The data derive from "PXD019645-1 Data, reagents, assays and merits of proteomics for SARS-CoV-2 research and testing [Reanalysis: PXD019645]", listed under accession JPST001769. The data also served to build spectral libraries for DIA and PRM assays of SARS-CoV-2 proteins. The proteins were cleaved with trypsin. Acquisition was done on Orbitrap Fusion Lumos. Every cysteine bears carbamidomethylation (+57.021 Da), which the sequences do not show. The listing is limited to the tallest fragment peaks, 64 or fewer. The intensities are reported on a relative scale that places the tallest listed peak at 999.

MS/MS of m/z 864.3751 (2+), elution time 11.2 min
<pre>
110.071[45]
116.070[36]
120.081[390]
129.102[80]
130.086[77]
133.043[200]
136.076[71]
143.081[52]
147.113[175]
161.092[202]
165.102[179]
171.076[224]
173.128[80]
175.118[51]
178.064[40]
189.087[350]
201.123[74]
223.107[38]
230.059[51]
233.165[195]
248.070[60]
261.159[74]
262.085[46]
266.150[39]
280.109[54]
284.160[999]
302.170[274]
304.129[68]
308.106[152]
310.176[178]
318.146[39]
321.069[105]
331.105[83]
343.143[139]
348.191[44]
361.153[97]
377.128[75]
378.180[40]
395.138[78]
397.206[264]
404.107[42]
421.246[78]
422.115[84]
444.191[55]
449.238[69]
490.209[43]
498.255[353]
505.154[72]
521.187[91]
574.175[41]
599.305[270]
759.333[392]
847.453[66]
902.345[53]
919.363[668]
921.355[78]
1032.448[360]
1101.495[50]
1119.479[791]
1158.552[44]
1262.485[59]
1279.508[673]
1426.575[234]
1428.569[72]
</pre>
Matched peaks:
m/z 147.113: y1
m/z 310.176: y2
m/z 397.206: y3
m/z 498.255: y4
m/z 599.305: y5
m/z 759.333: y6
m/z 919.363: y7
m/z 1032.448: y8
m/z 1119.479: y9
m/z 1279.508: y10
m/z 1426.575: y11
m/z 189.087: b2
m/z 302.170: b3
m/z 449.238: b4
m/z 129.102: y1-H2O
m/z 130.086: y1-NH3
m/z 902.345: y7-NH3
m/z 1262.485: y10-NH3
m/z 171.076: b2-H2O
m/z 284.160: b3-H2O
m/z 161.092: a2
m/z 421.246: a4
m/z 173.128: int. SL-CO
m/z 201.123: int. SL
m/z 230.059: int. CS-H2O
m/z 233.165: int. LF-CO
m/z 248.070: int. CS
m/z 261.159: int. LF
m/z 262.085: int. CT
m/z 280.109: int. FC-CO
m/z 308.106: int. FC
m/z 321.069: int. CC
m/z 343.143: int. CSL-H2O
m/z 348.191: int. SLF
m/z 361.153: int. CSL
m/z 377.128: int. FCS-H2O
m/z 395.138: int. FCS
m/z 404.107: int. CCT-H2O
m/z 422.115: int. CCT
m/z 521.187: int. CSLC
m/z 120.081: immonium F
m/z 133.043: immonium C(cam)
m/z 136.076: immonium Y
Proposed peptide: TSLFCSLCCTTSYK
Reliability: 99%
Modified residues: only the fixed ones
Elemental formula: C72H114N18O25S3
Share of listed intensity explained: 88%
Backbone bonds with an ion: 12 of 13
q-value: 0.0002
Order not fixed by the main ion series: T1-S2